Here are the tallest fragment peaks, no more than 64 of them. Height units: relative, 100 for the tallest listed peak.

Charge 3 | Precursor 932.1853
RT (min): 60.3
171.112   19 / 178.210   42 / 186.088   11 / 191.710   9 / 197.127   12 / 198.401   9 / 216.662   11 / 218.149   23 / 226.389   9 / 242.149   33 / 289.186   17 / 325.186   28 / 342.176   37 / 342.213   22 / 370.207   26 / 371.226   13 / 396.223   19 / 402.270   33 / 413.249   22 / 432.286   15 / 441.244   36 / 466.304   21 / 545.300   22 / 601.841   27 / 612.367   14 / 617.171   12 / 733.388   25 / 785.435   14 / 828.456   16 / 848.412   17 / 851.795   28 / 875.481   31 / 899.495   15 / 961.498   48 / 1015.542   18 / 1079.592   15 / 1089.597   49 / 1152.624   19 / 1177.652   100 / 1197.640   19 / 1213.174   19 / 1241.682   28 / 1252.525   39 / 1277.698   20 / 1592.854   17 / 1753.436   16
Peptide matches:
1. VAAAGAPVKVDLTGGLGDIKIDMAELAAK [firm]
Calculated mass: 2793.5310 Da | Matched intensity: 67% | Backbone bonds with an ion: 15 of 28 | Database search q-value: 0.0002 | Protein: Fatty acid synthase (MSMEI_4637, I7GCU8) | Position in protein: 2383-2411 | Observed mass: 2793.534 Da | Order not shown by the fragments: V1-A2, P7-V8, V10-D18, M23-E25, A28-K29
Fragment annotation: 171.112 [b2], 197.127 [internal PV], 218.149 [y2], 242.149 [b3], 289.186 [y3], 325.186 [internal GAPV], 342.213 [a5], 370.207 [b5], 402.270 [y4], 413.249 [a6], 441.244 [b6], 545.300 [y10(2+)], 601.841 [y11(2+)], 733.388 [y7], 848.412 [y8], 851.795 [y26(3+)], 875.481 [y27(3+)], 899.495 [y18-18(2+)], 961.498 [y9], 1015.542 [y20(2+)], 1079.592 [y21(2+)], 1089.597 [y10], 1177.652 [y23(2+)], 1213.174 [y24(2+)], 1241.682 [y25(2+)], 1592.854 [b18]

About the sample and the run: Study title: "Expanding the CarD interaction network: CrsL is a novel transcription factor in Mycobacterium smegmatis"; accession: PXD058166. Species of origin: Mycolicibacterium smegmatis. Experimental condition: material: cells; genotype: CarD-FLAG; treatment: anhydrotetracycline induction; dose: 1 ng/mL anhydrotetracycline; time: exponential phase (6 h); medium: Middlebrook 7H9 with 0.2% glycerol and 0.05% Tween 80; extract: anti-FLAG immunoprecipitation eluate. Protein cleavage by trypsin. Spectra were acquired by HCD fragmentation; the instrument was Orbitrap Fusion Lumos.